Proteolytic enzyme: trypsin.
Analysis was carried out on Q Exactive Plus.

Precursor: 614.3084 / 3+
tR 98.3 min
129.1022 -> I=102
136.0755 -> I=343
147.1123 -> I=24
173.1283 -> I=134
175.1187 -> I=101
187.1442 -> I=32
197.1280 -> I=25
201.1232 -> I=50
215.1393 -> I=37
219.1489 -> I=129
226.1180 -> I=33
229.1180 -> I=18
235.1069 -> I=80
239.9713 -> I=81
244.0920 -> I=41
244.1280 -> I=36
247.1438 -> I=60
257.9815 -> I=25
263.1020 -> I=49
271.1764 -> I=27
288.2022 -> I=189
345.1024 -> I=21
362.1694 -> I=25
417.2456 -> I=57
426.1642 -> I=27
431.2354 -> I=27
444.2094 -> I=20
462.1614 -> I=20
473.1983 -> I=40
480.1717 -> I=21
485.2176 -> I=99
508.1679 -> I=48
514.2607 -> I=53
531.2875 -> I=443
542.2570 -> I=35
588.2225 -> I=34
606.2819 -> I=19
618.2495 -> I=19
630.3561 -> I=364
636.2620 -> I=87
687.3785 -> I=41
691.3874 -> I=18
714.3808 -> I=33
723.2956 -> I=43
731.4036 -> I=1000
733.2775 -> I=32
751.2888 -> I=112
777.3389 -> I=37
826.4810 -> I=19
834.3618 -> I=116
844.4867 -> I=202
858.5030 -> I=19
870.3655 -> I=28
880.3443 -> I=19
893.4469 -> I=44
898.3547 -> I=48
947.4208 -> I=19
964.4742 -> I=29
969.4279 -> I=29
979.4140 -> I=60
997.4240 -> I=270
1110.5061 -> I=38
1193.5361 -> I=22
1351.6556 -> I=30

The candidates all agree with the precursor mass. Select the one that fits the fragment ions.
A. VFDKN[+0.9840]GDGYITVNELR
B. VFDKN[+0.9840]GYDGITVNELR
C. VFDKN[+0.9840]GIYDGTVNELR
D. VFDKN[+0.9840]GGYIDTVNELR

The answer is A. Matching the b and y ions to the spectrum gives 15 for A, 13 for B, 11 for C and 11 for D.

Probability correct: 95%
Explained peaks: 136.0755 (immonium Y), 173.1283 (internal-TV-CO), 175.1187 (y1), 187.1442 (internal-IT-CO), 197.1280 (internal-IT-H2O), 201.1232 (internal-TV), 215.1393 (internal-IT), 219.1489 (a2), 235.1069 (internal-FD-CO), 244.0920 (internal-NE), 244.1280 (internal-DK), 247.1438 (b2), 263.1020 (internal-FD), 271.1764 (y2-NH3), 288.2022 (y2), 345.1024 (internal-N[+0.9840]GDG), 362.1694 (b3), 417.2456 (y3), 444.2094 (internal-TVNE), 514.2607 (y4-NH3), 531.2875 (y4), 606.2819 (b11^2+), 630.3561 (y5), 714.3808 (y6-NH3), 731.4036 (y6), 777.3389 (b7), 826.4810 (y7-H2O), 834.3618 (b8), 844.4867 (y7), 969.4279 (a9), 979.4140 (b9-H2O), 997.4240 (b9), 1110.5061 (b10), 1193.5361 (b11-H2O), 1351.6556 (y12)